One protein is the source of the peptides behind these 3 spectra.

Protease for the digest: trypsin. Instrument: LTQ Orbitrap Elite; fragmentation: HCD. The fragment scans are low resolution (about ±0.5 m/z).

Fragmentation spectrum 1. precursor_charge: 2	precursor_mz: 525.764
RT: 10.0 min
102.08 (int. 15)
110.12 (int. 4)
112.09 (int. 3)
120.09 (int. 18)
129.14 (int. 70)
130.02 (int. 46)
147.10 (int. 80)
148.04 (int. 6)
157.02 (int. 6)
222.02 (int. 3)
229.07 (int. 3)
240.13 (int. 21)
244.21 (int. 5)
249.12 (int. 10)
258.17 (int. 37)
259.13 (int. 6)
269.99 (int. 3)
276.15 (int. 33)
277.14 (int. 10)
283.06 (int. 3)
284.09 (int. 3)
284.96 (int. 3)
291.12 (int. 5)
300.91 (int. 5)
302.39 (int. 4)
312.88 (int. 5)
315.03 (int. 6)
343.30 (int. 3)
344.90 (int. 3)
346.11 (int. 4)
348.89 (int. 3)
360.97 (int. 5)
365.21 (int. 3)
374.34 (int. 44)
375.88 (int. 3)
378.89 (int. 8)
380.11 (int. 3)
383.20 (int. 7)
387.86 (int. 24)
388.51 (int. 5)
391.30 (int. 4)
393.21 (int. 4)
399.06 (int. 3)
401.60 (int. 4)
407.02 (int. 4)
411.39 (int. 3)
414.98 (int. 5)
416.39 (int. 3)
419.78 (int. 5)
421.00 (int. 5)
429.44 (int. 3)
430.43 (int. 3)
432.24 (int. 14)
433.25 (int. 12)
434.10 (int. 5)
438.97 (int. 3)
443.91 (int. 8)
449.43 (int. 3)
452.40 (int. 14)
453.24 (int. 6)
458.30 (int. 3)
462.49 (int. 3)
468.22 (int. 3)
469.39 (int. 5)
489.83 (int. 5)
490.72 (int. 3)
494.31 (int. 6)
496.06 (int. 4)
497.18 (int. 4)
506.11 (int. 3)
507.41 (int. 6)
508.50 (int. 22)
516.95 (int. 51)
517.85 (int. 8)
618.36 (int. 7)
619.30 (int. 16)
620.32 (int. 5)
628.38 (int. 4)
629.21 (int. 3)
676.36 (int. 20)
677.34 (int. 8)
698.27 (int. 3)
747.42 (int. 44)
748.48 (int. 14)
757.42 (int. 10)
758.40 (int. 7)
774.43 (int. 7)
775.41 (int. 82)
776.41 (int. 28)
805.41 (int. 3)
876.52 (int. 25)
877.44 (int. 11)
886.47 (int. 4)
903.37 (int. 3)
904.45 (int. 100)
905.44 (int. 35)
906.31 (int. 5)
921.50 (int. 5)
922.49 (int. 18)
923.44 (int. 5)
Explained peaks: 147.10 is y1, 276.15 is y2, 432.24 is y4, 618.36 is y6, 774.43 is y7, 387.86 is y7++, 452.40 is y8++, 277.14 is b2, 433.25 is b3, 619.30 is b5, 676.36 is b6, 775.41 is b7, 904.45 is b8, 129.14 is y1-H2O, 258.17 is y2-H2O, 378.89 is y7-H2O++, 249.12 is a2, 757.42 is b7-H2O or y7-NH3, 516.95 is precursor-H2O++, 434.10 is b3 M+1, 620.32 is b5 M+1, 677.34 is b6 M+1, 776.41 is b7 M+1, 905.44 is b8 M+1
Proposed sequence: FERGEGVEK, almost certain

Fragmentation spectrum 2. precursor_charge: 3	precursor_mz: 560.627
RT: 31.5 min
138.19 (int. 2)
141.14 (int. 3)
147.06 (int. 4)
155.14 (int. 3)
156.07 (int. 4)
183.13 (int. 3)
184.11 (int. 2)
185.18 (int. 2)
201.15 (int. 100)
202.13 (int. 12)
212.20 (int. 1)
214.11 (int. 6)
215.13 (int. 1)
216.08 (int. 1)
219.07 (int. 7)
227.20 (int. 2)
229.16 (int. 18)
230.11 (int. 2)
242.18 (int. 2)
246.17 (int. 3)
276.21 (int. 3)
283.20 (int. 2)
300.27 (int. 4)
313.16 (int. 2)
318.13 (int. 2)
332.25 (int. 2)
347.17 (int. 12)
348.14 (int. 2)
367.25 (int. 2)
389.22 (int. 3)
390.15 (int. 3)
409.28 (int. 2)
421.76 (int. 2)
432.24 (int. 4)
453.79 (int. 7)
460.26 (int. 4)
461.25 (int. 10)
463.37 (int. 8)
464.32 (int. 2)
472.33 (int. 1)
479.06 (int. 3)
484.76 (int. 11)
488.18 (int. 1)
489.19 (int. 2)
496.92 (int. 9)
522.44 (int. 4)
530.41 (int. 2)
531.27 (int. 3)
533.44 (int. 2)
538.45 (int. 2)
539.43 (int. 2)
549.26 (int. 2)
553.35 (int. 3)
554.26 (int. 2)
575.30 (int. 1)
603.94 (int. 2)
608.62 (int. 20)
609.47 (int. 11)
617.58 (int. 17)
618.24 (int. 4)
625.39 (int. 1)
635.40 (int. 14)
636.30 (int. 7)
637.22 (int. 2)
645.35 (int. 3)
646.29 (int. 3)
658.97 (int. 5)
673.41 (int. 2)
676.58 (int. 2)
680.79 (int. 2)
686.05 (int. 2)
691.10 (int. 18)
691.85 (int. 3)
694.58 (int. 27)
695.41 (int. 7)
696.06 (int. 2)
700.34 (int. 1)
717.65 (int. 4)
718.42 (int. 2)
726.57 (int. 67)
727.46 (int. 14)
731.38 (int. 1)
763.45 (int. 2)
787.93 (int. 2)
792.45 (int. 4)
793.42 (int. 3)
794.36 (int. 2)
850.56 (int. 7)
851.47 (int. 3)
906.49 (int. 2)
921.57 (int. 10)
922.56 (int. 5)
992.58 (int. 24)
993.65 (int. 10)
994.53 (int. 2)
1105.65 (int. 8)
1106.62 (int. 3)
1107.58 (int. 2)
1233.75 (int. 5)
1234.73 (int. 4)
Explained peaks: 147.06 is y1, 246.17 is y2, 409.28 is y3, 635.40 is y5, 763.45 is y6, 850.56 is y7, 921.57 is y8, 992.58 is y9, 496.92 is y9++, 1105.65 is y10, 553.35 is y10++, 1233.75 is y11, 617.58 is y11++, 691.10 is y12++, 726.57 is y13++, 484.76 is y13+++, 229.16 is b2, 300.27 is b3, 608.62 is y11-H2O++, 201.15 is a2, 461.25 is y8++ or y12+++, 851.47 is y7 M+1, 922.56 is y8 M+1, 993.65 is y9 M+1, 1106.62 is y10 M+1, 1234.73 is y11 M+1
Proposed sequence: DIAM[+15.9949]QIAASKPEYVK, almost certain

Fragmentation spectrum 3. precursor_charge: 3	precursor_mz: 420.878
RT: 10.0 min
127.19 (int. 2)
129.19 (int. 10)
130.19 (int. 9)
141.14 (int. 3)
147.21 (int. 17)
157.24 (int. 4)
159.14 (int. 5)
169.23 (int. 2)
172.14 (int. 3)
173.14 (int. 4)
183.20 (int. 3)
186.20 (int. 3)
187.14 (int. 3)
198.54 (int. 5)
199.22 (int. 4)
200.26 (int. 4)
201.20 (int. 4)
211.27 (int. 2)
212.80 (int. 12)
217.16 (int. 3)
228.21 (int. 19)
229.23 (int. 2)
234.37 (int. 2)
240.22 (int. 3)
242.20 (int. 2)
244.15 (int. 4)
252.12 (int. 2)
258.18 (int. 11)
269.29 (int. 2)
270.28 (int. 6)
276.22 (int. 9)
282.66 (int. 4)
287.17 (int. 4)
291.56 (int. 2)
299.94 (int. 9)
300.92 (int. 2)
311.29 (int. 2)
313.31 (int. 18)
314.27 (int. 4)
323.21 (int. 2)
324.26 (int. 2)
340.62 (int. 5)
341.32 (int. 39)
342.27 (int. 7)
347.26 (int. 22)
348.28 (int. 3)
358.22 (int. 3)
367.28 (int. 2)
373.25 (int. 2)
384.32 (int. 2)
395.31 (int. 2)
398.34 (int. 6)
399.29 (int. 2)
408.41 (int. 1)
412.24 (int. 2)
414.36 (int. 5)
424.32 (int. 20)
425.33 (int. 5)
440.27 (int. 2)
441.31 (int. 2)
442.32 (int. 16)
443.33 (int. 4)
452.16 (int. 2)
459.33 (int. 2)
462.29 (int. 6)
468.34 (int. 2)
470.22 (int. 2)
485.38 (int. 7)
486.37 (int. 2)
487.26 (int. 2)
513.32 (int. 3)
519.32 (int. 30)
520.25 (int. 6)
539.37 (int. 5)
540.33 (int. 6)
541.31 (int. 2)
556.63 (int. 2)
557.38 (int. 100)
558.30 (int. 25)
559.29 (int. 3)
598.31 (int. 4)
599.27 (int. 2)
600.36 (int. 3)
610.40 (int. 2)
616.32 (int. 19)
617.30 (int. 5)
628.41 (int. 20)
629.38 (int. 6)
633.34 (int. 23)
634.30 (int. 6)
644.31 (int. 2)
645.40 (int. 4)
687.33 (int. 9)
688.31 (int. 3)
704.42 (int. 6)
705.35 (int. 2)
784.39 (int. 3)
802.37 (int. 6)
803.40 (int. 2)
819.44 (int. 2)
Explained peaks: 147.21 is y1, 276.22 is y2, 347.26 is y3, 462.29 is y4, 519.32 is y5, 633.34 is y6, 704.42 is y7, 819.44 is y8, 228.21 is b2, 341.32 is b3, 442.32 is b4, 557.38 is b5, 628.41 is b6, 258.18 is y2-H2O, 616.32 is y6-NH3, 687.33 is y7-NH3, 424.32 is b4-H2O, 539.37 is b5-H2O, 540.33 is b5-NH3, 313.31 is a3, 129.19 is a1 or y1-H2O, 443.33 is b4 M+1, 520.25 is y5 M+1, 541.31 is b5-NH3 M+1, 558.30 is b5 M+1, 617.30 is y6-NH3 M+1, 629.38 is b6 M+1, 634.30 is y6 M+1, 688.31 is y7-NH3 M+1, 705.35 is y7 M+1
Proposed sequence: RALTDANGDAEK, almost certain

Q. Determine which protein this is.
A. Elongation factor Ts (tsf, B8I6D3, Ruminiclostridium cellulolyticum).

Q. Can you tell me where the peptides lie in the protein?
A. RALTDANGDAEK (23-34), DIAMQIAASKPEYVK (95-109), FERGEGVEK (192-200).

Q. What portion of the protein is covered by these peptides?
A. 17% of the protein: 36 of 215 residues.